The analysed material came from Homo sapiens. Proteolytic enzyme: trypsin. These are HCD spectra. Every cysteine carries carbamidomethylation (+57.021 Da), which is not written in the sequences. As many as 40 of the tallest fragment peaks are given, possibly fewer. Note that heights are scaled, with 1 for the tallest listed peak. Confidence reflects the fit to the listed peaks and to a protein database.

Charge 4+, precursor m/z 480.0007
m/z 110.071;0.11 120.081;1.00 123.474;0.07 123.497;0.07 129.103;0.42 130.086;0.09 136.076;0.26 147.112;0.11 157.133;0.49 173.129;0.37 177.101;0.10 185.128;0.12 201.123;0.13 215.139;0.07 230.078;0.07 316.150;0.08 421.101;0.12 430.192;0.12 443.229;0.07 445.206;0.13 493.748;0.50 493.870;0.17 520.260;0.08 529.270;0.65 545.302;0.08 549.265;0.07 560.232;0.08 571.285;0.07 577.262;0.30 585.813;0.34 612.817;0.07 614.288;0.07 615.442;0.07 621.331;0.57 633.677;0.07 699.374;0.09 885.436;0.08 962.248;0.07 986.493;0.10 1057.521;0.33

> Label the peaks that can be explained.
147.112 (y1 +K), 571.285 (y5), 699.374 (y6 +K), 885.436 (y8 +GE), 443.229 (y8 2+), 986.493 (y9 +T), 493.748 (y9 2+), 1057.521 (y10 +A), 529.270 (y10 2+), 585.813 (y11 2+ +L), 621.331 (y12 2+ +A), 201.123 (b2 +TV), 316.150 (b3 +D), 430.192 (b4 +N), 577.262 (b5 +F), 129.103 (y1-H2O), 130.086 (y1-NH3), 520.260 (y10-H2O 2+), 612.817 (y12-NH3 2+), 560.232 (b5-NH3), 173.129 (a2), 549.265 (a5), 157.133 (int. AL-CO), 185.128 (int. AL), 230.078 (int. DN), 120.081 (imm. F), 136.076 (imm. Y)

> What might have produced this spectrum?
TVDNFVALATGEKGFGYK
P(correct): 0.99

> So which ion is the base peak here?
mz=120.081; ion=imm. F; description=the immonium ion of phenylalanine

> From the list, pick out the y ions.
y1, y5, y6, y8, y9, y10, y11 and y12.

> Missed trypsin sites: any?
Yes, 1; the enzyme did not cut after K13.

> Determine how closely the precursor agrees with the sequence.
The theoretical m/z is 479.9993, which gives an error of +3.0 ppm.